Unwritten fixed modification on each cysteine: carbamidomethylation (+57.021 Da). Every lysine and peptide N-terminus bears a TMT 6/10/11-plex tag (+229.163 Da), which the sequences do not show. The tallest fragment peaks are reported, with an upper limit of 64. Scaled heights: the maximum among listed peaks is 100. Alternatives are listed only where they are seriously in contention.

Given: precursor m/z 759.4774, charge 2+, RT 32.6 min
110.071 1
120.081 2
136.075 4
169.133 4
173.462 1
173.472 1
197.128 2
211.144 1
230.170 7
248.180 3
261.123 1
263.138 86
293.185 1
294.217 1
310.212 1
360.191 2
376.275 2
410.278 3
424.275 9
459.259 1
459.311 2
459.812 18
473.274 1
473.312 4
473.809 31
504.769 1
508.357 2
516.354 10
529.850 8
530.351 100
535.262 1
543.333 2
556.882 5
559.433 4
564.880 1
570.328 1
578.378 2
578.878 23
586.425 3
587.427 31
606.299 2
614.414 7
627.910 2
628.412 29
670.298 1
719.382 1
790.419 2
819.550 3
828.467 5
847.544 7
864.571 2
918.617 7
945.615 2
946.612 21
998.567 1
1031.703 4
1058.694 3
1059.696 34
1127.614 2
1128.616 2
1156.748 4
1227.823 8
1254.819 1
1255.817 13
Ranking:
  KPYVLPVPF | confident, 98%
PTMs: only the fixed ones
Monoisotopic mass: 1516.9423 Da
Intensity explained: 79%
Backbone bonds with an ion: 6 of 8
Protein's organism: Chaetomium thermophilum
Termini: one end was not made by the enzyme
Order not shown by the fragments: P2-Y3, P8-F9
Matched peaks: 263.138 (y2) | 459.259 (y4) | 587.427 (b1) | 847.544 (b3) | 946.612 (b4) | 473.809 (b4²⁺) | 1059.696 (b5) | 530.351 (b5²⁺) | 1156.748 (b6) | 578.878 (b6²⁺) | 1255.817 (b7) | 628.412 (b7²⁺) | 559.433 (a1) | 819.550 (a3) | 918.617 (a4) | 1031.703 (a5) | 1227.823 (a7) | 169.133 (int. PV-CO) | 197.128 (int. PV) | 211.144 (int. LP) | 261.123 (int. PY) | 310.212 (int. VLP) | 360.191 (int. PYV) | 473.274 (int. PYVL) | 570.328 (int. PYVLP) | 120.081 (imm. F) | 136.075 (imm. Y) | 230.170 (cleaved tag)

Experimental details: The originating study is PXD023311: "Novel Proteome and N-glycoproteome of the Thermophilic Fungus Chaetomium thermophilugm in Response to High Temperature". The sample comes from Thermochaetoides thermophila. Proteolysis: trypsin. Instrument: Q Exactive Plus (fragmentation by HCD).